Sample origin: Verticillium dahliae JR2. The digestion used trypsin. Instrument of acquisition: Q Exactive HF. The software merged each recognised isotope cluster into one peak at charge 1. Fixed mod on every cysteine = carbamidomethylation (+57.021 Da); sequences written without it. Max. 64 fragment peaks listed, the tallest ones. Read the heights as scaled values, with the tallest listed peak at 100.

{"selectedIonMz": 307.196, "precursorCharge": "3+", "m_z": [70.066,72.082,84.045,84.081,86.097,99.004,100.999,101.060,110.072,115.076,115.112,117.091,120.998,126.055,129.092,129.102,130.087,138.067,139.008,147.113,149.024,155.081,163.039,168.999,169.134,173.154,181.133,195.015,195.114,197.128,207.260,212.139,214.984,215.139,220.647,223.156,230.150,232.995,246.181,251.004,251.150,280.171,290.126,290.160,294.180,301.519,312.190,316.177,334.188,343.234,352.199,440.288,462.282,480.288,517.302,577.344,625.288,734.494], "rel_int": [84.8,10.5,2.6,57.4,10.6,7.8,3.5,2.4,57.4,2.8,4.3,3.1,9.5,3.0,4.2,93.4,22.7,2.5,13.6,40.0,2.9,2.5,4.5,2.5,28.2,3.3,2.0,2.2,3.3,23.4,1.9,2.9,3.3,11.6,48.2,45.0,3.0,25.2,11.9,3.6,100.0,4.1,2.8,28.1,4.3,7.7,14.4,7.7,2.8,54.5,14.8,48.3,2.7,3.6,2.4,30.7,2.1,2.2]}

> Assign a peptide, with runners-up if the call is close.
HLTKPPVK - secure

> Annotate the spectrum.
70.066 [imm. P], 72.082 [imm. V], 84.081 [imm. K-NH3], 86.097 [imm. L/I], 110.072 [imm. H], 129.102 [y1-H2O], 130.087 [y1-NH3], 147.113 [y1], 169.134 [internal PV-CO], 195.114 [internal PP], 197.128 [internal PV], 212.139 [internal TK-H2O], 215.139 [internal LT], 220.647 [y4 2+], 223.156 [a2], 230.150 [internal TK], 246.181 [y2], 251.150 [b2], 280.171 [b5-H2O 2+], 294.180 [internal PPV], 301.519 [prec-NH3 3+], 334.188 [b3-H2O], 343.234 [y3], 352.199 [b3], 440.288 [y4], 462.282 [b4-H2O], 480.288 [b4], 577.344 [b5]

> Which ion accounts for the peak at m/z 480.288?
m/z 480.288: b4, the first 4 residues (HLTK), charge 1+.

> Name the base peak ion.
Assignment for m/z 251.150: b2, i.e. the first 2 residues (HL), charge 1+.

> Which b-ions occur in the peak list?
b2, b3, b4 and b5.

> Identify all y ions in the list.
y1, y2, y3 and y4.